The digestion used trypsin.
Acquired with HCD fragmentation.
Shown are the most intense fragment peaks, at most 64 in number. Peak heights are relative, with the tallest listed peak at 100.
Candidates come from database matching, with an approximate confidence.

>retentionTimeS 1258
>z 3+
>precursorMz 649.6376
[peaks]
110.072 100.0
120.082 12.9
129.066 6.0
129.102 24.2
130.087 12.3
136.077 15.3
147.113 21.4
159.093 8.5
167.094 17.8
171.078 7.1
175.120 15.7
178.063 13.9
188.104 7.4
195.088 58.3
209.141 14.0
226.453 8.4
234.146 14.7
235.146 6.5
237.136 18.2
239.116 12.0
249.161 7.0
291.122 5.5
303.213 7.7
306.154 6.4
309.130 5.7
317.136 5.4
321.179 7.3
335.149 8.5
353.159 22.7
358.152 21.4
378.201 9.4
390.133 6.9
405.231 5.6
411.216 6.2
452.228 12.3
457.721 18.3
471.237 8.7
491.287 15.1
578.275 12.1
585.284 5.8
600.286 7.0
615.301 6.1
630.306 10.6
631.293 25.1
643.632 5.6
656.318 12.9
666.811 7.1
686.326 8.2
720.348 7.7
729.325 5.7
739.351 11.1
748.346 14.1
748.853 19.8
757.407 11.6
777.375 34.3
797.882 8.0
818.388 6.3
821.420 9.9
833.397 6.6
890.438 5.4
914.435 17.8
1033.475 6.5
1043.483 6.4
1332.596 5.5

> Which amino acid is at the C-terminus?
K, lysine.

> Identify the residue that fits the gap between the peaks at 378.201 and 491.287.
The match is leucine or isoleucine (L/I): gap 113.086, residue mass 113.084.

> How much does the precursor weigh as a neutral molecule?
(m/z − 1.00728) × 3 = 1945.891 Da.

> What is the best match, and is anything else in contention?
  NTHVYAFAEHGNDLGSSK, 99%

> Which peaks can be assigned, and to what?
147.11 is y1; 234.15 is y2; 321.18 is y3; 378.20 is y4; 491.29 is y5; 720.35 is y7; 777.38 is y8; 914.44 is y9; 457.72 is y9^2+; 1043.48 is y10; 631.29 is y12^2+; 666.81 is y13^2+; 748.35 is y14^2+; 797.88 is y15^2+; 353.16 is b3; 452.23 is b4; 686.33 is b6; 833.40 is b7; 1033.48 is b9; 129.10 is y1-H2O; 130.09 is y1-NH3; 237.14 is y5-H2O^2+; 739.35 is y14-H2O^2+; 335.15 is b3-H2O; 188.10 is a2; 643.63 is precursor-H2O^3+; 167.09 is int HG-CO; 195.09 is int HG; 239.12 is int TH; 309.13 is int HGN; 471.24 is int HVYA; 110.07 is immonium H; 120.08 is immonium F; 136.08 is immonium Y; 748.85 is y14^2+ 13C

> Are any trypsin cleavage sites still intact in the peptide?
None.